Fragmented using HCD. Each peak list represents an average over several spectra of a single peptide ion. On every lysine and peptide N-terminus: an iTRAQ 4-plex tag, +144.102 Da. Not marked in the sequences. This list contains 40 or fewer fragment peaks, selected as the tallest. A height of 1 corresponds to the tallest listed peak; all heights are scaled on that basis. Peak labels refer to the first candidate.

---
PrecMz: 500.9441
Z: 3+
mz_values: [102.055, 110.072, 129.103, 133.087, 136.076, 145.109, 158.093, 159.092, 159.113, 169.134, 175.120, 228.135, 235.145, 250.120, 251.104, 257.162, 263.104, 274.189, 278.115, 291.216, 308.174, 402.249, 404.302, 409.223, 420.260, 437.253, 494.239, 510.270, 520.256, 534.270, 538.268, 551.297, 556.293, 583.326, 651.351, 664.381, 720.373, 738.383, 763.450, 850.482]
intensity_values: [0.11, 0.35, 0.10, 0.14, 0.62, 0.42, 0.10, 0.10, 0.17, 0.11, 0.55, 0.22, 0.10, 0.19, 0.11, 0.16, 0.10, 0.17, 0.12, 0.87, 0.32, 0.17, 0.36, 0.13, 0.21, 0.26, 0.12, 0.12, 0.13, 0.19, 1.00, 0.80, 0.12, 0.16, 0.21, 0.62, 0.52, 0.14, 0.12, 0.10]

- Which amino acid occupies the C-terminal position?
  Arginine (R)

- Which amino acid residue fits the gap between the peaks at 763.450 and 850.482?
  Difference 87.032, in line with serine (S) (residue mass 87.032).

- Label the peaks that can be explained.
    102.055 immonium E
  136.076 immonium Y
  145.109 whole tag
  158.093 y(1)-NH3
  175.120 y(1)
  228.135 internal LN
  250.120 internal NY-CO
  257.162 y(2)-NH3
  274.189 y(2)
  278.115 internal NY
  308.174 b(1)
  409.223 b(2)
  437.253 y(3)
  510.270 a(3)
  520.256 b(3)-H2O
  534.270 y(4)-NH3
  538.268 b(3)
  551.297 y(4)
  651.351 b(4)
  664.381 y(5)
  720.373 b(5)-H2O
  738.383 b(5)
  763.450 y(6)
  850.482 y(7)

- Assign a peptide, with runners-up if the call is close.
  - YTEISVLNYVR | high, 99%

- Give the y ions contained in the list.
  y1, y2, y3, y4, y5, y6 and y7.